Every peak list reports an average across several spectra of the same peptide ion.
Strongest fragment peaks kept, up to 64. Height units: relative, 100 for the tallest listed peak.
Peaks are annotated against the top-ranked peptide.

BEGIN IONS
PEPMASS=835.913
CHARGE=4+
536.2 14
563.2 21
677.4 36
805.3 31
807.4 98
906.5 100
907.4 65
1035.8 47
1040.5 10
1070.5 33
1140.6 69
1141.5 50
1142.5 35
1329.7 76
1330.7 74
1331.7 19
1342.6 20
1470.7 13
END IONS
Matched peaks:
ion	m/z
y6+	677.4
y7+	805.3
y12+	1329.7
y20++	1035.8
b8+	807.4
b9+	906.5
b11+	1140.6
b13+	1342.6
b14+	1470.7
b9+ 13C	907.4
b11+ 13C	1141.5
y12+ 13C	1330.7
Possible peptides:
#1 DHGLPATDVYAMAQVEGAGKPLSNLQN[+0.9840]GQMVK (90%)
Modified residues: deamidation on N27; Monoisotopic mass: 3339.6228 Da; Matched intensity: 84%; Protein: Cell division protein YtfB (ytfB, P39310); Position in protein: 145-176; Species: Escherichia coli; Residues whose order the peaks leave open: D1-D8, Y10-A11, V15-K20, P21-L25, N27-K32

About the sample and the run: Source species: Escherichia coli. Fragment ions were generated by HCD. Fragment masses are of low resolution, good to about 0.5 m/z.